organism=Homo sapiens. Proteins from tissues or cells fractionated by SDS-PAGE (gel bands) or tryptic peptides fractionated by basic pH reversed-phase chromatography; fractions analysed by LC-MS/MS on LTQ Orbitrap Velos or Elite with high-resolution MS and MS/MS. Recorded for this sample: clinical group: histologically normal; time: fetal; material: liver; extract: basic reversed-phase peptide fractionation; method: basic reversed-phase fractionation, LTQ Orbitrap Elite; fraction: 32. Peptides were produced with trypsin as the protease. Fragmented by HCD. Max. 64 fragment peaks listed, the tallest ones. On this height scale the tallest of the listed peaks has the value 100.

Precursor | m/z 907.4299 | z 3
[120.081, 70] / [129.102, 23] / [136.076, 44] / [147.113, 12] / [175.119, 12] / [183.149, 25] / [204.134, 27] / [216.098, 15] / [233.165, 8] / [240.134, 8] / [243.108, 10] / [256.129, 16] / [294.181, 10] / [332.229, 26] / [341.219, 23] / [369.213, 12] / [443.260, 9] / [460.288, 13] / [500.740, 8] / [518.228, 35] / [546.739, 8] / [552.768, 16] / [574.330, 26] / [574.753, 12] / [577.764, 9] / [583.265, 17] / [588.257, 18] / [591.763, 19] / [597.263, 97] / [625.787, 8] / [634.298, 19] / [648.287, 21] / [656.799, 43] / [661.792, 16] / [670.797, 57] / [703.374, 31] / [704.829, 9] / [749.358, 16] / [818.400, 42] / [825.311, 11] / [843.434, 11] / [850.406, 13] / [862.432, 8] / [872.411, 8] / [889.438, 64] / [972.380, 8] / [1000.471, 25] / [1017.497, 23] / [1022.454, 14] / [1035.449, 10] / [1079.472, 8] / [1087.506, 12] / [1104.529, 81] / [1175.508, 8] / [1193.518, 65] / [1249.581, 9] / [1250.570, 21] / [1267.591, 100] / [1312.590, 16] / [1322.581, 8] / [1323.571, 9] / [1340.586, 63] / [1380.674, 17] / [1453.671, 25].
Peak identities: 147.113 = y1 +K; 204.134 = y2 +G; 332.229 = y3 +K; 460.288 = y4 +Q; 574.330 = y5 +N; 703.374 = y6 +E; 818.400 = y7 +D; 889.438 = y8 +A; 1017.497 = y9 +Q; 1104.529 = y10 +S; 552.768 = y10²⁺; 1267.591 = y11 +Y; 634.298 = y11²⁺; 1380.674 = y12 +I; 256.129 = b3 +TGP; 369.213 = b4 +I; 749.358 = b7 +QDH; 850.406 = b8 +T; 1022.454 = b10 +GD; 1079.472 = b11 +G; 1193.518 = b12 +N; 597.263 = b12²⁺; 1340.586 = b13 +F; 670.797 = b13²⁺; 1453.671 = b14 +I; 129.102 = y1-H2O; 443.260 = y4-NH3; 872.411 = y8-NH3; 1000.471 = y9-NH3; 500.740 = y9-NH3²⁺; 1087.506 = y10-NH3; 1249.581 = y11-H2O; 1250.570 = y11-NH3; 625.787 = y11-NH3²⁺; 1175.508 = b12-H2O; 588.257 = b12-H2O²⁺; 1322.581 = b13-H2O; 1323.571 = b13-NH3; 661.792 = b13-H2O²⁺; 341.219 = a4; 1312.590 = a13; 216.098 = internal SQ; 243.108 = internal NQ; 120.081 = imm. F; 136.076 = imm. Y
Proposed peptides:
- TGPIQDHTGDGNFIYSQADENQKGK: 0.99
Molecular formula: C115H174N34O43 | Calculated monoisotopic mass: 2719.2474 Da | Mass error: +7.5 ppm | Source protein: Neuropilin-1 (NRP1, O14786) | Position in protein: 680-704 | Precursor neutral mass: 2719.268 Da | Order not shown by the fragments: T1-P3, Q5-H7, G9-D10